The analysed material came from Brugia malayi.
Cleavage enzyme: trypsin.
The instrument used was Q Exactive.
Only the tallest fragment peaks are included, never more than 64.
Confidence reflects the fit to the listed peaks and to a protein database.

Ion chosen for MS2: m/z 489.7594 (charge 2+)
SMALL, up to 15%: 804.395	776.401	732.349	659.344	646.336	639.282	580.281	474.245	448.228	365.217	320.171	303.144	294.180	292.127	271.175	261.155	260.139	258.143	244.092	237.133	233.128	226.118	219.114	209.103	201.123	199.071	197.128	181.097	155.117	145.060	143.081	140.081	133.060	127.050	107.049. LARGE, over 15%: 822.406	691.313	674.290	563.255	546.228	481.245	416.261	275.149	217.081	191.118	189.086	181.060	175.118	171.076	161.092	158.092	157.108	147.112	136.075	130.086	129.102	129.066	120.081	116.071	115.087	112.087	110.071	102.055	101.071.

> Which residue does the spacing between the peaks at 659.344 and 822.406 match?
Here the gap is 163.062, a match for tyrosine (Y) with its residue mass of 163.063.

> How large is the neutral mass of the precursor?
977.504 Da [(m/z − 1.00728) × 2].

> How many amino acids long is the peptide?
A total of 7 residues.

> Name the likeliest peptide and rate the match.
RYQDQIR
Confidence in the match: 99%
Alternative assignments: nothing close

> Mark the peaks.
b4 563.255; y1 175.118; p-17^2+ 481.245; immonium R-17 112.087; immonium Y 136.075; y3 416.261; b4-17 546.228; y1-17 158.092; b5 691.313; immonium Q 101.071; y6 822.406; b5-17 674.290; y1-18 157.108; b2 320.171; b3 448.228; b2-17 303.144; a6 776.401; y5 659.344; b6 804.395; y2-17 271.175

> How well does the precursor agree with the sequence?
The calculated m/z comes out at 489.7594, for an error of 0.0 ppm.

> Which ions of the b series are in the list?
b2, b3, b4, b5 and b6.

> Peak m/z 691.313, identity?
You are looking at b5 at m/z 691.313, which corresponds to the first 5 residues (RYQDQ), charge 1+.